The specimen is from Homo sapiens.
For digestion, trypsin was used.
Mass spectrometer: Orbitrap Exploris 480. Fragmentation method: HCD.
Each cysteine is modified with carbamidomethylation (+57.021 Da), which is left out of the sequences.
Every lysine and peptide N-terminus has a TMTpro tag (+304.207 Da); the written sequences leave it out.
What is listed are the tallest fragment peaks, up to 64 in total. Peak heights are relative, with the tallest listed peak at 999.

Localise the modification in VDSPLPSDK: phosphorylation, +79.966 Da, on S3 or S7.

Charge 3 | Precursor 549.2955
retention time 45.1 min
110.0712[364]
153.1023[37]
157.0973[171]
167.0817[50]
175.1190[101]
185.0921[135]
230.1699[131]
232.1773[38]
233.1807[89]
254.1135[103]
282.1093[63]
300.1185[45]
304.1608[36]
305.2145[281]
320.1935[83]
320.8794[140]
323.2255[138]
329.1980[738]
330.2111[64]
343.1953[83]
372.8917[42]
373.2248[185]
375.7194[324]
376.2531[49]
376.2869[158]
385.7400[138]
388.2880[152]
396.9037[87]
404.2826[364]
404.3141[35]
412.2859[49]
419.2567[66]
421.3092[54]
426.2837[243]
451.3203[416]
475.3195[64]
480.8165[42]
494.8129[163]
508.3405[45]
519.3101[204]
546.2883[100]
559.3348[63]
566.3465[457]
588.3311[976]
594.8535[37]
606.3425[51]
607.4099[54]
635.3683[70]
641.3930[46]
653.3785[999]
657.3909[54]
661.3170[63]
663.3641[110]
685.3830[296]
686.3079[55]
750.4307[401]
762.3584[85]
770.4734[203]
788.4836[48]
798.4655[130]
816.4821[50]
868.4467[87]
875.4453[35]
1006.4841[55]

Ion(s) y4^2 at 375.7194, y3 at 653.3785 and y4 at 750.4307: match for S3, no match for S7. Localized to S3: VDS(+79.97)PLPSDK.

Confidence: 99%
Fragment assignments: 451.3203 y1 | 566.3465 y2 | 653.3785 y3 | 750.4307 y4 | 375.7194 y4^2 | 404.2826 b1 | 519.3101 b2 | 686.3079 b3 | 635.3683 y3-18 | 588.3311 b3-98 | 685.3830 b4-98 | 798.4655 b5-98 | 376.2869 a1 | 157.0973 int. PS-28 | 167.0817 int. PS-18 | 185.0921 int. PS | 282.1093 int. PSD-18 | 300.1185 int. PSD | 305.2145 tag ion